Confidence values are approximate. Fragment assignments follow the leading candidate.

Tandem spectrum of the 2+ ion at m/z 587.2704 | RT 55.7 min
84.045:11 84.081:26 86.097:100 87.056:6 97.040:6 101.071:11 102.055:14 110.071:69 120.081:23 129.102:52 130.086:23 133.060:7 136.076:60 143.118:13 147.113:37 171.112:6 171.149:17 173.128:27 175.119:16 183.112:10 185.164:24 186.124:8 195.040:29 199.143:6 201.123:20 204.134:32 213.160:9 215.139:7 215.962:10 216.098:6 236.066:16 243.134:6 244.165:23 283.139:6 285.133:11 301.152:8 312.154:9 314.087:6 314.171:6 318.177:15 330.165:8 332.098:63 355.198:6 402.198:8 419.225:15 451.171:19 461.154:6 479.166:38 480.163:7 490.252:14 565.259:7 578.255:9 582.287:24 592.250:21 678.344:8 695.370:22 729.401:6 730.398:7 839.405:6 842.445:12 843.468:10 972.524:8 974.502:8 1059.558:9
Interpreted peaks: 147.113 = y1 +K | 204.134 = y2 +G | 318.177 = y3 +N | 419.225 = y4 +T | 582.287 = y5 +Y | 695.370 = y6 +L | 842.445 = y7 +F | 490.252 = y8(2+) +H | 195.040 = b2 +GD[Cation:Na] | 332.098 = b3 +H | 479.166 = b4 +F | 592.250 = b5 +L | 129.102 = y1-H2O | 130.086 = y1-NH3 | 186.124 = y2-H2O | 301.152 = y3-NH3 | 402.198 = y4-NH3 | 565.259 = y5-NH3 | 283.139 = y5-NH3(2+) | 678.344 = y6-NH3 | 314.087 = b3-H2O | 461.154 = b4-H2O | 451.171 = a4 | 578.255 = precursor-H2O(2+) | 216.098 = int TN | 285.133 = int HF | 84.081 = Imm-K-NH3 | 86.097 = Imm-L/I | 87.056 = Imm-N | 110.071 = Imm-H | 120.081 = Imm-F | 136.076 = Imm-Y
Call: GDHFLYTNGK and a sodium ion in place of a proton (+21.982 Da), position not fixed by the fragments, probability 0.90
Source protein: WD repeat-containing protein 1 (Wdr1, O88342) | Protein positions: 29-38 | Neutral mass: 1172.526 Da

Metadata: The sample was obtained from Mus musculus. Conditions of this sample: strain: C57BL/6; material: jejunum enterocytes. The enzyme used for digestion was trypsin. Which fragmentation method? HCD.